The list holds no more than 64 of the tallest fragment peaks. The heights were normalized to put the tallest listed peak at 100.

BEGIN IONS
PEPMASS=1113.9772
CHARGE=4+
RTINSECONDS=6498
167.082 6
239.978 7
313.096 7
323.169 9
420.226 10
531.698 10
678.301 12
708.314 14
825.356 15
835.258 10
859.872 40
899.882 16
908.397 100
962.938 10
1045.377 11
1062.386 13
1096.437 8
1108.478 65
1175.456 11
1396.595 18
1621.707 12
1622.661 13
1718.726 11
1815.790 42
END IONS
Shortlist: {"QC[+57.0215]AC[+57.0215]AEDQVLDADGVTC[+57.0215]LANPSYVPPPQC[+57.0215]QPGEFAC[+57.0215]ANSR": "60%"}
Fragment matches: y6 at 678.301 | y7 at 825.356 | y10 at 1108.478 | y12 at 1396.595 | y14 at 1621.707 | y15 at 1718.726 | y15 2+ at 859.872 | y16 at 1815.790 | y16 2+ at 908.397 | b7 at 835.258 | b9 at 1062.386 | y16-NH3 2+ at 899.882 | b9-NH3 at 1045.377 | int(PPQ) at 323.169 | int(PPPQ) at 420.226 | int(PPPQC[+57.0215]Q) at 708.314

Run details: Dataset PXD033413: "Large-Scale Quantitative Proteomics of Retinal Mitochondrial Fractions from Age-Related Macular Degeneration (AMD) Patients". The sample is from Homo sapiens. The sample: material: retinal pigment epithelium, organelle-enriched fraction; clinical group: early AMD (Minnesota Grading System stage 2). The peptides result from digestion with trypsin. The mass spectrometer was Orbitrap Fusion Lumos.